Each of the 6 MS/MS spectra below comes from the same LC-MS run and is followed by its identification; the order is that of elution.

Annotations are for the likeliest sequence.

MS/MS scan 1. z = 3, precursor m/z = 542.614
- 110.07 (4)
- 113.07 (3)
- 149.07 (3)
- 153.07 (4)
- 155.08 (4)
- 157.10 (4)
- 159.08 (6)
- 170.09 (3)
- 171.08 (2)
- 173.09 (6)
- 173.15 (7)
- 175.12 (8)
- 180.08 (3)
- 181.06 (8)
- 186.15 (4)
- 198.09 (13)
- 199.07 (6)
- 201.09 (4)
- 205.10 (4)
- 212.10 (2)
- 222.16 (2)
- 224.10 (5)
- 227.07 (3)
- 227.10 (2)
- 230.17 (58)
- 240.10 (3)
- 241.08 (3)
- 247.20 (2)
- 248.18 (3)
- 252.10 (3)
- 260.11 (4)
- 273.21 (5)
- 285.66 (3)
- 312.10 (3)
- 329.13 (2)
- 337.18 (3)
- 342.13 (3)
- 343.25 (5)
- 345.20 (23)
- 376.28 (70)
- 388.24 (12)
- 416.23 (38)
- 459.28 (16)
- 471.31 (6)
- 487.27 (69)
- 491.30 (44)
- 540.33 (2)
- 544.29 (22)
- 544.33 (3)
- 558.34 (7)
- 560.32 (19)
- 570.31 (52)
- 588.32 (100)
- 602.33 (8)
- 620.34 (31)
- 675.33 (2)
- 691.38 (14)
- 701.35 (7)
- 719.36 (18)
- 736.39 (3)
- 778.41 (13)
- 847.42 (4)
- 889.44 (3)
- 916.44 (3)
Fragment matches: {"y1": 376.28, "y2": 491.30, "y3": 620.34, "y4": 691.38, "y5": 778.41, "b1": 345.20, "b2": 416.23, "b3": 487.27, "b4": 588.32, "b5": 719.36, "b6": 847.42, "y3-18": 602.33, "y6-17": 889.44, "b4-18": 570.31, "b5-18": 701.35, "b7-18": 916.44, "a2": 388.24, "a3": 459.28, "a4": 560.32, "int(AT-18)": 155.08, "int(SA)": 159.08, "int(AT)": 173.09, "int(AE)": 201.09, "int(MQ)": 260.11, "tag ion": 230.17}
Best candidate: (+229.16)-DAATMQSAEDK(+229.16) with an M+1 precursor
Confidence: almost certain, 99%
Alternatives: n/a
PTMs: a TMT 6/10/11-plex tag on the N-terminus and a TMT 6/10/11-plex tag on K11 | Chemical formula: C61[13C]8H115N15[15N]2O25S | Calculated mass: 1623.8180 Da | Intensity explained: 78% | Protein: SMP domain-containing protein (KIW84_056655, A0A9D4X228) | Residues the ladder does not order: none

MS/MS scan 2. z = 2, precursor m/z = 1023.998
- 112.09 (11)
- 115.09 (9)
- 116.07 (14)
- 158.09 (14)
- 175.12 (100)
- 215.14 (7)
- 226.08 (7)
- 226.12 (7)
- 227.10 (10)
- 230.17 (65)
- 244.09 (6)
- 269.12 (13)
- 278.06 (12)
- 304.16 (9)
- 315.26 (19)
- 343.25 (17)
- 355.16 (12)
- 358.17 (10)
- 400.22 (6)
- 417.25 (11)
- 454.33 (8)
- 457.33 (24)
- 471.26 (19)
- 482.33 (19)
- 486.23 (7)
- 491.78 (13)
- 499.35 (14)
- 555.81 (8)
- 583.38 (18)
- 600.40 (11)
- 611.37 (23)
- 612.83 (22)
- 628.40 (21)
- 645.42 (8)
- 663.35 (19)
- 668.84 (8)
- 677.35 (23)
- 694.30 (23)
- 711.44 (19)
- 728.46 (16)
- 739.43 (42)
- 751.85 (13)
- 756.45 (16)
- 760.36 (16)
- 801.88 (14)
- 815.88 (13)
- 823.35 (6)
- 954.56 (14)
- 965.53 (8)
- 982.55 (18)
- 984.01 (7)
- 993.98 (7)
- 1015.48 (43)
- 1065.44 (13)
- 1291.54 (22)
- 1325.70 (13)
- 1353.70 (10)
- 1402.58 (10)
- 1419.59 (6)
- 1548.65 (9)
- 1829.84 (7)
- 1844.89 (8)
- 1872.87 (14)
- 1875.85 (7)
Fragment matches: {"y1": 175.12, "y2": 304.16, "y3": 417.25, "y5": 694.30, "y6": 823.35, "y8": 1065.44, "y10": 1291.54, "y11": 1419.59, "y12": 1548.65, "b1": 343.25, "b2": 499.35, "b3": 628.40, "b4": 756.45, "b6": 982.55, "b7^2+": 555.81, "b8^2+": 612.83, "b9": 1353.70, "b9^2+": 677.35, "b10^2+": 751.85, "b11^2+": 815.88, "b13": 1872.87, "y1-17": 158.09, "y3-17": 400.22, "y11-17": 1402.58, "b2-17": 482.33, "b3-17": 611.37, "b4-17": 739.43, "b6-17": 965.53, "b9-17^2+": 668.84, "a1": 315.26, "a3": 600.40, "a4": 728.46, "a6": 954.56, "a9": 1325.70, "a13": 1844.89, "prec-17^2+": 1015.48, "int(NE-18)": 226.08, "int(QP)": 226.12, "int(PE)": 227.10, "int(NE)": 244.09, "int(C[+45.9877]Q)": 278.06, "int(EQP)": 355.16, "immonium R-17": 112.09, "tag ion": 230.17}
Best candidate: [+229.1629]-LREQPEQNEC[+45.9877]QLER
Confidence: highly likely, 90%
Alternatives: n/a
Protein: Legumin A2 (LEGA2, P15838)

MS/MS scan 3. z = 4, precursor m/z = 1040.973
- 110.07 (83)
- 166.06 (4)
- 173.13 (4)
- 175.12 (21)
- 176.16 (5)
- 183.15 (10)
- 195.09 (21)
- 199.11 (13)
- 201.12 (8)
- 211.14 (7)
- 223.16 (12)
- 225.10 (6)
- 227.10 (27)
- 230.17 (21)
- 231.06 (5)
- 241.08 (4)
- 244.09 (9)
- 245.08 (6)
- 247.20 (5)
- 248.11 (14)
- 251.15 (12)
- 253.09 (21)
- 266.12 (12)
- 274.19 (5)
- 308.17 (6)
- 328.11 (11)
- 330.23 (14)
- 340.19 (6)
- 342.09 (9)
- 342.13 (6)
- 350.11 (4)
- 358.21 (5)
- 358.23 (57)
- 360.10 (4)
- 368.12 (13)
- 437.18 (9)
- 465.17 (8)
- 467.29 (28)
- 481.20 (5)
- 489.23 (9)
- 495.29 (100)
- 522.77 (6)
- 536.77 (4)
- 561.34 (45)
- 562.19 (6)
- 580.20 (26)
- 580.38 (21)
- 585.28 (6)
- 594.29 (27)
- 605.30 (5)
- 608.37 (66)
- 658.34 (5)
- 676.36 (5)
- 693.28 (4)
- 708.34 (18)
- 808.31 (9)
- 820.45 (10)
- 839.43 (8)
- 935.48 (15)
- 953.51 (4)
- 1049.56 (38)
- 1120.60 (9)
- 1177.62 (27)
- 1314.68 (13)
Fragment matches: {"y1": 175.12, "y2": 274.19, "y5": 561.34, "y6": 676.36, "y7": 839.43, "y9": 1049.56, "y10": 1120.60, "y11": 1177.62, "y12": 1314.68, "b1": 358.23, "b2": 495.29, "b3": 608.37, "b5": 820.45, "b6": 935.48, "b7^2+": 536.77, "b8^2+": 594.29, "b10^2+": 708.34, "y3-17": 358.21, "b8-18^2+": 585.28, "a1": 330.23, "a2": 467.29, "a3": 580.38, "int(VT-28)": 173.13, "int(IP-28)": 183.15, "int(HG)": 195.09, "int(PE-28)": 199.11, "int(VT)": 201.12, "int(IP)": 211.14, "int(HI-28)": 223.16, "int(DH-28)": 225.10, "int(PE)": 227.10, "int(DD)": 231.06, "int(DQ)": 244.09, "int(ED)": 245.08, "int(HI)": 251.15, "int(DH)": 253.09, "int(HGA)": 266.12, "int(IHG)": 308.17, "int(PDD)": 328.11, "int(PEI)": 340.19, "int(EDD-18)": 342.09, "int(DPE)": 342.13, "int(EDD)": 360.10, "int(DDH)": 368.12, "int(PDDH)": 465.17, "int(DHDL)": 481.20, "int(PIYD)": 489.23, "int(PDDHD)": 580.20, "int(PEIHGA)": 605.30, "int(PDDHDL)": 693.28, "immonium H": 110.07, "tag ion": 230.17}
Best candidate: (+229.16)-QHIPDDHDLDQEDDEDDQDPEIHGAPIYDSVTVR with an M+3 precursor
Confidence: highly likely, 90%
Alternatives: n/a
PTMs: a TMT 6/10/11-plex tag on the N-terminus | Chemical formula: C172[13C]4H262N47[15N]O69 | Calculated mass: 4156.8573 Da | Intensity explained: 93% | Protein: Low-temperature-induced 65 kDa protein (KIW84_012911, A0A9D5BIT4) | Residues the ladder does not order: P4-D5, L9-D10, Q11-I22, P26-I27, S30-T32

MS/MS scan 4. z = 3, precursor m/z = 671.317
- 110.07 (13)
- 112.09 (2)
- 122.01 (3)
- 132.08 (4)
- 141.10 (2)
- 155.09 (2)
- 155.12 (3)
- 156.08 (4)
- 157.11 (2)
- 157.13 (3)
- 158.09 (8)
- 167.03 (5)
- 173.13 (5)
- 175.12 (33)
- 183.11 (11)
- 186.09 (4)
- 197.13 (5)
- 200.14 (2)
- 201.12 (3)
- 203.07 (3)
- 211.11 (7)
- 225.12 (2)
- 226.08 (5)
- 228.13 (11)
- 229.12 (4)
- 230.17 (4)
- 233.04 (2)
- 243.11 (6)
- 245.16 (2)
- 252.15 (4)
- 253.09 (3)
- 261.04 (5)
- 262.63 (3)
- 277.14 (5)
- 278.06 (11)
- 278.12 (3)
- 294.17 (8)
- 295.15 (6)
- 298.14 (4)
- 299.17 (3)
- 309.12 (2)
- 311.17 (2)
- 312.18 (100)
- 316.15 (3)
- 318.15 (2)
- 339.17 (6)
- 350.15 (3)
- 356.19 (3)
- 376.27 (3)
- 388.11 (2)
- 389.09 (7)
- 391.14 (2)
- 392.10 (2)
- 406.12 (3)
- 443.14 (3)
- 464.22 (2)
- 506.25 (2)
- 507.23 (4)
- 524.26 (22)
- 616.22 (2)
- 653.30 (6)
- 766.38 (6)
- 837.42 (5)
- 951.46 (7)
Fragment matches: {"y1": 175.12, "y2": 312.18, "y4": 524.26, "y4^2+": 262.63, "y5": 653.30, "y6": 766.38, "y7": 837.42, "y8": 951.46, "b2": 228.13, "b3": 356.19, "y1-18": 157.11, "y1-17": 158.09, "y2-18": 294.17, "y2-17": 295.15, "y4-18": 506.25, "y4-17": 507.23, "y5-18^2+": 318.15, "b2-17": 211.11, "b3-17": 339.17, "b5-17": 616.22, "a2": 200.14, "int(SI-28)": 173.13, "int(SI-18)": 183.11, "int(NA)": 186.09, "int(SI)": 201.12, "int(DS)": 203.07, "int(LD)": 229.12, "int(NQ)": 243.11, "int(DH)": 253.09, "int(QC[+45.9877])": 278.06, "int(LDS-18)": 298.14, "int(INA)": 299.17, "int(LDS)": 316.15, "int(PDH)": 350.15, "int(C[+45.9877]QL)": 391.14, "int(NQC[+45.9877])": 392.10, "int(QC[+45.9877]Q)": 406.12, "immonium H": 110.07, "immonium R-17": 112.09}
Best candidate: LNQC[+45.9877]QLDSINALEPDHR
Confidence: highly likely, 90%
Alternatives: n/a

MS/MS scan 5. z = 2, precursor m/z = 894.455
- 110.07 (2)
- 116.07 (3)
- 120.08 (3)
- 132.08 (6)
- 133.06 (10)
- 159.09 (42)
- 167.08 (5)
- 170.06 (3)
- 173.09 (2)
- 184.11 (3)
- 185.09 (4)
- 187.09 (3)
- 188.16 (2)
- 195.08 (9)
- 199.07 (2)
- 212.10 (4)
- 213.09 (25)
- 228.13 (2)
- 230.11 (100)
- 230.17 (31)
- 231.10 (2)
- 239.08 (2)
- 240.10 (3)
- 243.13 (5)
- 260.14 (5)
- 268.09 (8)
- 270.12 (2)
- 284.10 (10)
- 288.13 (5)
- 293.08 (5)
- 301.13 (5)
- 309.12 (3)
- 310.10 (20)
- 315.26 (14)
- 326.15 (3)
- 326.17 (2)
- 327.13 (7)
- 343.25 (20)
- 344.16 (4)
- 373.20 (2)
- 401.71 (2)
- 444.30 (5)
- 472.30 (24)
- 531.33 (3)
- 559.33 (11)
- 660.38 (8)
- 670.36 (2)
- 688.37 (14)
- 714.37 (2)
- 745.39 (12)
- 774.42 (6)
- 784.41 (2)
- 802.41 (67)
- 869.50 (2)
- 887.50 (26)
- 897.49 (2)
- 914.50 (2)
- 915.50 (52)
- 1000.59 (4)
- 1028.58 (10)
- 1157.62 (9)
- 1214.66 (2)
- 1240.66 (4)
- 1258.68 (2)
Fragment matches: {"y1": 133.06, "y2": 230.11, "y3": 344.16, "b1": 343.25, "b2": 472.30, "b3": 559.33, "b4": 688.37, "b5": 745.39, "b6": 802.41, "b7": 915.50, "b8": 1028.58, "b9": 1157.62, "b10": 1258.68, "y2-18": 212.10, "y2-17": 213.09, "y3-18": 326.15, "y3-17": 327.13, "b4-18": 670.36, "b6-18": 784.41, "b7-18": 897.49, "b10-18": 1240.66, "a1": 315.26, "a2": 444.30, "a3": 531.33, "a4": 660.38, "a6": 774.42, "a7": 887.50, "a8": 1000.59, "int(GGL)": 228.13, "int(ET)": 231.10, "int(IE)": 243.13, "int(TW-28)": 260.14, "int(TW-18)": 270.12, "int(TW)": 288.13, "int(WN)": 301.13, "immonium W": 159.09, "tag ion": 230.17}
Best candidate: (+229.16)-IESEGGLIETWNPN
Confidence: almost certain, 99%
Alternatives: n/a
PTMs: a TMT 6/10/11-plex tag on the N-terminus | Chemical formula: C76[13C]4H123N18[15N]O27 | Calculated mass: 1786.8940 Da | Intensity explained: 83% | Residues the ladder does not order: none

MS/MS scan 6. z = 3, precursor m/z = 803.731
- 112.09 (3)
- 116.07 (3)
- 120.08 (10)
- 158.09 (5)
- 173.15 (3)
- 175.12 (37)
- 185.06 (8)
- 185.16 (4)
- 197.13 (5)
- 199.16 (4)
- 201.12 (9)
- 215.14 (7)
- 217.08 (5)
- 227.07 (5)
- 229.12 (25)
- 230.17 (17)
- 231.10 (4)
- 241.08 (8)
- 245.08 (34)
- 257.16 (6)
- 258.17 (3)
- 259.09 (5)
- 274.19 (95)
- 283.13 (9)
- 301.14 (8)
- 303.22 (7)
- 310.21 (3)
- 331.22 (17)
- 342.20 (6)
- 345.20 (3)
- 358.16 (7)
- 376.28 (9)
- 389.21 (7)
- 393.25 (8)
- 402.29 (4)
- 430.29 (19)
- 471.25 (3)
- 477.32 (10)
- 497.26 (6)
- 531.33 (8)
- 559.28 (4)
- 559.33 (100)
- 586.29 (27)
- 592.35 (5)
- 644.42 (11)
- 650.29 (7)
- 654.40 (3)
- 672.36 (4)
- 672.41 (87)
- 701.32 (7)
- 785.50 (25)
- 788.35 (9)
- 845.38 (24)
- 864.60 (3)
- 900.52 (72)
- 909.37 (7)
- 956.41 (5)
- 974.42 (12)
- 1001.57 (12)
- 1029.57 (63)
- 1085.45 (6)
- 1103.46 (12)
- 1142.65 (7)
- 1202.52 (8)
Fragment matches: {"y1": 175.12, "y2": 274.19, "y3": 389.21, "y5": 650.29, "y8": 909.37, "b1": 331.22, "b2": 430.29, "b3": 559.33, "b4": 672.41, "b5": 785.50, "b6": 900.52, "b7": 1029.57, "b8": 1142.65, "y1-17": 158.09, "y2-17": 257.16, "y5-64": 586.29, "y6-64": 701.32, "y7-64": 788.35, "y8-64": 845.38, "y9-64": 974.42, "y10-64": 1103.46, "y11-64": 1202.52, "b4-18": 654.40, "a1": 303.22, "a2": 402.29, "a3": 531.33, "a4": 644.42, "a7": 1001.57, "int(VE-28)": 201.12, "int(DE-28)": 217.08, "int(DE-18)": 227.07, "int(VE)": 229.12, "int(EE-28)": 231.10, "int(EE-18)": 241.08, "int(DE)": 245.08, "int(EE)": 259.09, "int(VEI)": 342.20, "int(LDE)": 358.16, "int(EILD)": 471.25, "immonium R-17": 112.09, "tag ion": 230.17}
Best candidate: (+229.16)-TVEILDELVEEGSDNM(+15.99)DVR with an M+1 precursor
Confidence: almost certain, 99%
Alternatives: n/a
PTMs: a TMT 6/10/11-plex tag on the N-terminus and oxidation on M16 | Chemical formula: C97[13C]4H167N24[15N]O40S | Calculated mass: 2407.1627 Da | Intensity explained: 86% | Protein: CCT-theta (KIW84_061193, A0A9D4W3Q5) | Residues the ladder does not order: V9-E11, G12-D14, N15-M16

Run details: The sample was taken from Lathyrus oleraceus subsp. oleraceus. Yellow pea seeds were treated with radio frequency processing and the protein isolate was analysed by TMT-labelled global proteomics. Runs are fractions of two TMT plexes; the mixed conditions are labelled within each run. Experimental condition: material: seed protein isolate. The sample was digested using trypsin. Setup: Q Exactive, HCD.